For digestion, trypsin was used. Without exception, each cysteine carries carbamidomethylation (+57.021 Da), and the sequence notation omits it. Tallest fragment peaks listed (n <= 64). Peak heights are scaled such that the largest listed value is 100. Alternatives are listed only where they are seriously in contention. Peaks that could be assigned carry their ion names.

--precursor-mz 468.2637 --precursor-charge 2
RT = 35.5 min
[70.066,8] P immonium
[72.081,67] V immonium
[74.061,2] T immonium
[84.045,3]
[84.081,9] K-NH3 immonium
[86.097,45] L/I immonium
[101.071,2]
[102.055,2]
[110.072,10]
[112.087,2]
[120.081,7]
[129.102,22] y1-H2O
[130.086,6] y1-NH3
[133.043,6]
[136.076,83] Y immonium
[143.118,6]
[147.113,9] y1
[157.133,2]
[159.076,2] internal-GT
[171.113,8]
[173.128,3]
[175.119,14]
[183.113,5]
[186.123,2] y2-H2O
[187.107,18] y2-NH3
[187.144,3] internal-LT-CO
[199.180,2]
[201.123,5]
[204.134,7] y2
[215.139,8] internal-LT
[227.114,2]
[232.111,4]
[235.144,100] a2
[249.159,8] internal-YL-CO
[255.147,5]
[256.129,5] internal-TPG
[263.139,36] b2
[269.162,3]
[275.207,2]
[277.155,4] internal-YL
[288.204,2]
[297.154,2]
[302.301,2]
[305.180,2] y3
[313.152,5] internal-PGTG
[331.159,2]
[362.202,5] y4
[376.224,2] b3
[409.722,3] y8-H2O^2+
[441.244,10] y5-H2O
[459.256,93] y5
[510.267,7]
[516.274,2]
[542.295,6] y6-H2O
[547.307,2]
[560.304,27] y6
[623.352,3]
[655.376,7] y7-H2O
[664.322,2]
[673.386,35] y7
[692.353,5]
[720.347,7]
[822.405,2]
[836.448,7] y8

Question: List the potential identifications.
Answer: VYLTPGTGK [high, 99%]